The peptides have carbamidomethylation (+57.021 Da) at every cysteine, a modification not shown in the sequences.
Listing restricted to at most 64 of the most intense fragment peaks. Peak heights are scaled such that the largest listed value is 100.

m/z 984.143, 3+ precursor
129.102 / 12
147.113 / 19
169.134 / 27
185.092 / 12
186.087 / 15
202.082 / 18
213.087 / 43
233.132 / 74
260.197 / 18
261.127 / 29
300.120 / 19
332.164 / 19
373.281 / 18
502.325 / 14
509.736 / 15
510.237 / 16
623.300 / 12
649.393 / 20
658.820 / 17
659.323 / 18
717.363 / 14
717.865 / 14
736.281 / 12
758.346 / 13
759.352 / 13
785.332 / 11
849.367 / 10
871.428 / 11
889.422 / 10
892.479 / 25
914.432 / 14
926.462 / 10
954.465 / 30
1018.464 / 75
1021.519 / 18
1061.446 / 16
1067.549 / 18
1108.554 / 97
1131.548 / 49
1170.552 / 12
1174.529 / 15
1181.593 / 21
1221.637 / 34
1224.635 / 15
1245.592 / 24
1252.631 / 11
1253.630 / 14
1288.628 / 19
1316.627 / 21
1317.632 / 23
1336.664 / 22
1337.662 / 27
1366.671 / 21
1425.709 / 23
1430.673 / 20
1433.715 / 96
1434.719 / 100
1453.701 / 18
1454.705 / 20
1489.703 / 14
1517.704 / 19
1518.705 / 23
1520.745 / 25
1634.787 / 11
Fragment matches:
129.102 → y(1)-H2O
147.113 → y(1)
185.092 → int SP
186.087 → int AN
202.082 → int NS
213.087 → int PD
233.132 → a(2)
260.197 → y(2)
261.127 → b(2)
300.120 → int SPD
332.164 → b(3)
373.281 → y(3)
502.325 → y(4)
509.736 → b(9)(2+)
510.237 → b(9)(2+)+i
623.300 → b(11)(2+)
649.393 → y(5)
658.820 → b(12)(2+)
659.323 → b(12)(2+)+i
717.363 → y(12)(2+)
717.865 → y(12)(2+)+i
759.352 → b(14)(2+)
889.422 → b(8)
892.479 → y(7)
954.465 → b(9)-CH4SO
1018.464 → b(9)
1021.519 → y(8)
1067.549 → b(10)-CH4SO
1108.554 → y(9)
1131.548 → b(10)
1181.593 → b(11)-CH4SO
1221.637 → y(10)
1245.592 → b(11)
1252.631 → b(12)-CH4SO
1253.630 → b(12)-CH4SO+i
1288.628 → a(12)
1316.627 → b(12)
1317.632 → b(12)+i
1336.664 → y(11)
1337.662 → y(11)+i
1366.671 → b(13)-CH4SO
1430.673 → b(13)
1433.715 → y(12)
1434.719 → y(12)+i
1453.701 → b(14)-CH4SO
1454.705 → b(14)-CH4SO+i
1489.703 → a(14)
1517.704 → b(14)
1518.705 → b(14)+i
1520.745 → y(13)
1634.787 → y(14)
Candidate sequences:
  M[Oxidation]IANGRETEINANSPDISENEFELLK [0.99]
Modified residues: oxidation on M1
Monoisotopic mass: 2949.4026 Da
Share of listed intensity explained: 88%
Order taken from the database: M1-I2, N4-T8, N20-E21

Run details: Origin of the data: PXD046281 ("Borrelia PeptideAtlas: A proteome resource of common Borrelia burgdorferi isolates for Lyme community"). Taxonomy: Borreliella burgdorferi. Recorded for this sample: run type: fraction series; strain: B31-5A4; extract: total proteome, high pH reversed-phase fractionation; fraction: fraction 11.